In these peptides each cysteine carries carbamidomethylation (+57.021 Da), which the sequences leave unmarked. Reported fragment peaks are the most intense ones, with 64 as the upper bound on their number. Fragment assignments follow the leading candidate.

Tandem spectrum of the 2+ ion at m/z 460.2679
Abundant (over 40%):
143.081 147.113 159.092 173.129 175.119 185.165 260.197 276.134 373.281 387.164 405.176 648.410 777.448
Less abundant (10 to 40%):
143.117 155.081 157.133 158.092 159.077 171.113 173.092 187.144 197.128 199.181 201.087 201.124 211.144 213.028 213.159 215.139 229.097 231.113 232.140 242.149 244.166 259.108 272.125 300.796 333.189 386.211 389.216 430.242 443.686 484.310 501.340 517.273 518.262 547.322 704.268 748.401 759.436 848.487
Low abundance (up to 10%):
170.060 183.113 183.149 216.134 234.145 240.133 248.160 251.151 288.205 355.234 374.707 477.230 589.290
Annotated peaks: b2 143.081; y1 147.113; y2 260.197; b3 272.125; internal-QLL 355.234; y3 373.281; internal-EFQ-18 387.164; internal-FQL 389.216; internal-EFQ 405.176; y4-17 484.310; y4 501.340; internal-EFQL 518.262; y5 648.410; y6-18 759.436; y6 777.448; y7 848.487
ID: AAEFQLLK
ID confidence: 0.99
Formula: C43H70N10O12
Mass error: +4.1 ppm
Bond coverage: 7 of 7
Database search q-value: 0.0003
Protein: Melanoma inhibitory activity protein 2 (Mia2, A0A8I5ZSK4)
Position in protein: 587-594
Taxon: Rattus norvegicus
Observed mass: 918.521 Da
Order not fixed by the main ion series: none

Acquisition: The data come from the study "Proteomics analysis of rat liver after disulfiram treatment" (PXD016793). Sample origin: Rattus norvegicus. Experimental condition: strain: Sprague-Dawley; material: liver; treatment: disulfiram; dose: 100 mg/kg body weight; medium: standard diet; time: 12 weeks. Protease used: trypsin. Fragmentation was carried out by HCD, with Q Exactive as the instrument.